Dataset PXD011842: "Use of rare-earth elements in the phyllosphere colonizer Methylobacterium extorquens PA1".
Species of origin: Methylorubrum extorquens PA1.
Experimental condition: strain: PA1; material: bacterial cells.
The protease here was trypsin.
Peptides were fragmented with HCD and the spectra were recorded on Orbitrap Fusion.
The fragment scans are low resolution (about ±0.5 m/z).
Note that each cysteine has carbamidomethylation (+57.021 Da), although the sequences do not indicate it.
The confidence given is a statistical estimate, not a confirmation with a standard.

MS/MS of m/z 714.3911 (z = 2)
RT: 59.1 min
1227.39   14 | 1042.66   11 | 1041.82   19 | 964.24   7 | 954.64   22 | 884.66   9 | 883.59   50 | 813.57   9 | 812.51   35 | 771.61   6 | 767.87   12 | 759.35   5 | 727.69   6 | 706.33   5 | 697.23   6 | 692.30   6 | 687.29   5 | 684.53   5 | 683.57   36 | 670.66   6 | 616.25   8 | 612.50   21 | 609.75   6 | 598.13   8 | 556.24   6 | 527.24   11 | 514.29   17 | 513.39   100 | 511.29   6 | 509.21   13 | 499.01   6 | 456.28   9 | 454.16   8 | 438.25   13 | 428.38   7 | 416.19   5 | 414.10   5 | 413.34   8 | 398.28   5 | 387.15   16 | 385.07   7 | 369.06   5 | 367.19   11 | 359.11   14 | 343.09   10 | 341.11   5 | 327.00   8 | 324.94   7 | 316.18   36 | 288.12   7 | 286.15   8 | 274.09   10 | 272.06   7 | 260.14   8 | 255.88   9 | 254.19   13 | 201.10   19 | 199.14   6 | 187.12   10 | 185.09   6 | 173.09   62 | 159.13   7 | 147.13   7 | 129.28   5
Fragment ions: {"513.39": "y(5)", "173.09": "a(2)", "883.59": "y(9)", "683.57": "y(7)", "316.18": "b(3)", "812.51": "y(8)", "954.64": "y(10)", "612.50": "y(6)", "201.10": "b(2)", "1041.82": "y(11)", "514.29": "y(5) isotope", "387.15": "b(4)", "359.11": "y(3) or a(4)", "527.24": "b(6)-H2O", "1042.66": "y(11) isotope", "884.66": "y(9) isotope", "456.28": "b(5)-H2O", "813.57": "y(8) isotope", "260.14": "y(2)", "598.13": "b(7)-H2O", "616.25": "b(7)", "288.12": "a(3)", "147.13": "y(1)", "369.06": "b(4)-H2O", "416.19": "y(4)", "684.53": "y(7) isotope", "129.28": "y(1)-H2O"}
Candidates, best first:
  SIDASAAEAVPGVIK | 0.99
Mods: none; Elemental formula: C62H106N16O22; Calculated monoisotopic mass: 1426.7668 Da; Mass error: +0.6 ppm; Bond coverage: 12 of 14; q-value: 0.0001; From protein: Xanthine dehydrogenase family protein molybdopterin-binding subunit (KEC54_04175, A0AAX3WJ25); Location: 60-74; Taxon: Methylorubrum extorquens; Neutral mass: 1426.768 Da; Order taken from the database: S1-I2, G12-V13